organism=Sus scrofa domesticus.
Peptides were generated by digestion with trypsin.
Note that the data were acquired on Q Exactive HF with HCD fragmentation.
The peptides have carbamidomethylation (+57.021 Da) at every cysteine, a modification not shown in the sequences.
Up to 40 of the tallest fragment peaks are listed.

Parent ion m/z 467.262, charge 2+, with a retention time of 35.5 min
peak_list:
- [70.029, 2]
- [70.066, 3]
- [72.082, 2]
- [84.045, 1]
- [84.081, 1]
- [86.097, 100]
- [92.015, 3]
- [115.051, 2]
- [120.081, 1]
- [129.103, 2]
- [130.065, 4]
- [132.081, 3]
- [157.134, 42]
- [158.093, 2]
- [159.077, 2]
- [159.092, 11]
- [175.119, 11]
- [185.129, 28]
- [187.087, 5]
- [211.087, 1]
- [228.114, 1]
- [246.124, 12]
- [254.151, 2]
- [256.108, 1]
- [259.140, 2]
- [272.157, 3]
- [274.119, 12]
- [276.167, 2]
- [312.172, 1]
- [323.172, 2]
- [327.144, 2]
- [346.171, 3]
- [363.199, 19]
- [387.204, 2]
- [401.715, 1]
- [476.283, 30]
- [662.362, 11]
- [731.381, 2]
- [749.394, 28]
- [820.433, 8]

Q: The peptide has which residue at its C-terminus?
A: That is arginine (R).

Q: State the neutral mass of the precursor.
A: Applying (m/z − 1.00728) × 2 yields 932.509 Da.

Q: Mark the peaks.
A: y1 175.119, y2 276.167, y3 363.199, y4 476.283, y5 662.362, y6 749.394, y7 820.433, b2 185.129, b3 272.157, y1-NH3 158.093, y2-NH3 259.140, y3-NH3 346.171, y5-NH3^2+ 323.172, y6-H2O 731.381, y7-H2O^2+ 401.715, b3-H2O 254.151, a2 157.134, AS internal 159.077, SW-CO internal 246.124, SW-H2O internal 256.108, SW internal 274.119, SWL internal 387.204, immonium L/I 86.097, immonium W 159.092

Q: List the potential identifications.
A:
1) LASWLSTR (0.99)

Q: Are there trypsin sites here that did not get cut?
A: None present.